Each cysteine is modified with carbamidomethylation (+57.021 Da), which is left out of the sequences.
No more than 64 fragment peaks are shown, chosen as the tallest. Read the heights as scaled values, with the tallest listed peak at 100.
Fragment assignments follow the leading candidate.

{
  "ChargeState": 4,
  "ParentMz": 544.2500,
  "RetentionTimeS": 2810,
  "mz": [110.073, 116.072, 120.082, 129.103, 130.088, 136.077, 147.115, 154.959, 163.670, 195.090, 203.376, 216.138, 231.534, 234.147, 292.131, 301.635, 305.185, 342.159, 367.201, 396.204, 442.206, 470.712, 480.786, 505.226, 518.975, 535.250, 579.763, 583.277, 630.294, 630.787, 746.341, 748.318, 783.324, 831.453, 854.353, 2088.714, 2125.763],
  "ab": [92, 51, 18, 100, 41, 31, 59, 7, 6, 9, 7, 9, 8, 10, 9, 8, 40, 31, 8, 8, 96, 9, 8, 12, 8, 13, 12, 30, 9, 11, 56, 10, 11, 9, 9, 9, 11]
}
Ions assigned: 110.073 = imm(H) | 120.082 = imm(F) | 129.103 = y1-H2O | 130.088 = y1-NH3 | 136.077 = imm(Y) | 147.115 = y1 | 195.090 = internal GH | 216.138 = y2-H2O | 234.147 = y2 | 305.185 = y3 | 342.159 = internal FGH | 442.206 = y7^2+ | 470.712 = y8^2+ | 505.226 = internal FGHY | 535.250 = y14^3+ | 583.277 = y5 | 746.341 = y6
Assignment: [Carbamyl]-MEIGPVSSSRFGHYYDASK
ID confidence: 0.90
Elemental formula: C95H140N26O31S | Mass error: -8.7 ppm | Cleavages seen: 8 of 18 | From protein: Elongator complex protein 4 (ELP4, Q96EB1) | Species: Homo sapiens | Observed mass: 2172.971 Da | Stretches of unproven order: M1-P5, V6-F11, Y15-D16

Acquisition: The biological source of the sample is Homo sapiens. Sample details: material: cell line. Enzyme used for proteolysis: trypsin. Peptides were fragmented with HCD.